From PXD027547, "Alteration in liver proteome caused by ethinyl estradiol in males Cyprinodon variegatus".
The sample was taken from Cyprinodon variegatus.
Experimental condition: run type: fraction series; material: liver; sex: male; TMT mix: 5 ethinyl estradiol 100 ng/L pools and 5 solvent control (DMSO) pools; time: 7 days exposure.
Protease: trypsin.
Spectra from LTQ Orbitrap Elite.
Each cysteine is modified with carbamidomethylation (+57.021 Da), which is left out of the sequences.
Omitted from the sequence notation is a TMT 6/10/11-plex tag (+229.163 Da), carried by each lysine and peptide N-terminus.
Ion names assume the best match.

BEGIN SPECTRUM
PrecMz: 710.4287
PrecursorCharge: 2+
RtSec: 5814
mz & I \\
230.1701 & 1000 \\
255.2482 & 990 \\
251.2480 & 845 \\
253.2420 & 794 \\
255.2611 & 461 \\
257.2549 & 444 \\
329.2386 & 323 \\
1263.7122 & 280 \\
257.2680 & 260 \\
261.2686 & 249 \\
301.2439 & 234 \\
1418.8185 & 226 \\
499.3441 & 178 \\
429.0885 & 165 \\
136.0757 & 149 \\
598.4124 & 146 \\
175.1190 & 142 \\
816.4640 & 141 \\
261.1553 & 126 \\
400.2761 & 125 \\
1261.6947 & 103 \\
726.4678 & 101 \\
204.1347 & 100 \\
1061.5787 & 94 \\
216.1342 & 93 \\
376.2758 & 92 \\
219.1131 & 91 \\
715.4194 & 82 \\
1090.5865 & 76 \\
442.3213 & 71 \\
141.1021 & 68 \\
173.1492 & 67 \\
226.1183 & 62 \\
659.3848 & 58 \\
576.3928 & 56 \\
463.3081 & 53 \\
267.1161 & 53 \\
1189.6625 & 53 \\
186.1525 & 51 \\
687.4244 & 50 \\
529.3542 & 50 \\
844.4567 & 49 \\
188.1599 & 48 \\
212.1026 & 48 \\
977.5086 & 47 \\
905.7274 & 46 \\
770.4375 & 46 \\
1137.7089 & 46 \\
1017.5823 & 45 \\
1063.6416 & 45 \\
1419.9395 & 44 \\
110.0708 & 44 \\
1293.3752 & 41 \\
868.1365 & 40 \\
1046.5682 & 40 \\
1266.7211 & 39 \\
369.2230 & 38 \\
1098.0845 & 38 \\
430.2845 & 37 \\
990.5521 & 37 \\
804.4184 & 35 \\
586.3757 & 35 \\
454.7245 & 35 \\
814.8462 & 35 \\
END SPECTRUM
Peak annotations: y1 (376.2758), y2 (463.3081), y3 (576.3928), b1 (329.2386), b2 (442.3213), b3 (529.3542), b4 (586.3757), b5 (715.4194), b6 (844.4567), y4-H2O (687.4244), y5-H2O (816.4640), a1 (301.2439), whole tag (230.1701)
Assignment: VLSGEEISK - 0.90
Modifications: only the fixed ones | Chemical formula: C57[13C]8H112N12[15N]2O20 | Calculated mass: 1418.8386 Da | Error: +3.0 ppm | Matched intensity: 23% | Neutral mass: 1418.843 Da | Residues the ladder does not order: none